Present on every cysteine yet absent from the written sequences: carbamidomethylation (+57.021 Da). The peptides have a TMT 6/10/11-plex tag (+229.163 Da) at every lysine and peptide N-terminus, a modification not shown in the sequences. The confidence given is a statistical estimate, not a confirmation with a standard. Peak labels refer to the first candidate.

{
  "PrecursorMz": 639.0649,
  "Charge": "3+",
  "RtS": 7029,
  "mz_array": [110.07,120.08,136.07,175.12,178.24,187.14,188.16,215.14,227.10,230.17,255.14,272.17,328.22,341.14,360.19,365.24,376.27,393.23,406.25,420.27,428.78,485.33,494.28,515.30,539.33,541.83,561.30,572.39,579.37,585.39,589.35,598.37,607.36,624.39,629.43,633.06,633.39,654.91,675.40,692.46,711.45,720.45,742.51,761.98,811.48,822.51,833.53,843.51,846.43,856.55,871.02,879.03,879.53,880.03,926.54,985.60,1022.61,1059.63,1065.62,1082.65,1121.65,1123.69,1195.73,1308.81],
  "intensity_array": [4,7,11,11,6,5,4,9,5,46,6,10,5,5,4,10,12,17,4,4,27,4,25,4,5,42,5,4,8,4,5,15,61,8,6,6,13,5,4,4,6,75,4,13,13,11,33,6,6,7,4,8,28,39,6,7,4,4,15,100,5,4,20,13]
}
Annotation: immonium Y = 136.07, y1 = 175.12, int(TI-CO) = 187.14, int(TI) = 215.14, int(PE) = 227.10, cleaved tag = 230.17, y2-NH3 = 255.14, y2 = 272.17, int(TII) = 328.22, int(PEN) = 341.14, a1 = 365.24, b1 = 393.23, y5-NH3²⁺ = 420.27, y5²⁺ = 428.78, b2 = 494.28, y7²⁺ = 541.83, a3 = 579.37, int(NLK) = 585.39, b3-H2O = 589.35, y8²⁺ = 598.37, b3 = 607.36, y3 = 629.43, p-H2O³⁺ = 633.06, p-NH3³⁺ = 633.39, y9²⁺ = 654.91, a4 = 692.46, y10²⁺ = 711.45, b4 = 720.45, y4 = 742.51, y11²⁺ = 761.98, int(PENLK) = 811.48, b10²⁺ = 822.51, b5 = 833.53, y5 = 856.55, y6 = 985.60, b7 = 1059.63, y7-NH3 = 1065.62, y7 = 1082.65, y8 = 1195.73, y9 = 1308.81
Interpretation: YTIIIPENLKPR (confidence 0.99)
Chemical formula: C84[13C]8H153N19[15N]2O22
Calculated monoisotopic mass: 1914.1708 Da
Species: Felis catus
Precursor neutral mass: 1914.173 Da
Residues whose order the peaks leave open: none

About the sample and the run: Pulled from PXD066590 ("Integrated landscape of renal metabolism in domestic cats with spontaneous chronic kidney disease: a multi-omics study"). The sample derives from Felis catus. Sample conditions: material: kidney cortex. Peptides were produced with trypsin as the protease. The instrument used was Orbitrap Fusion Lumos.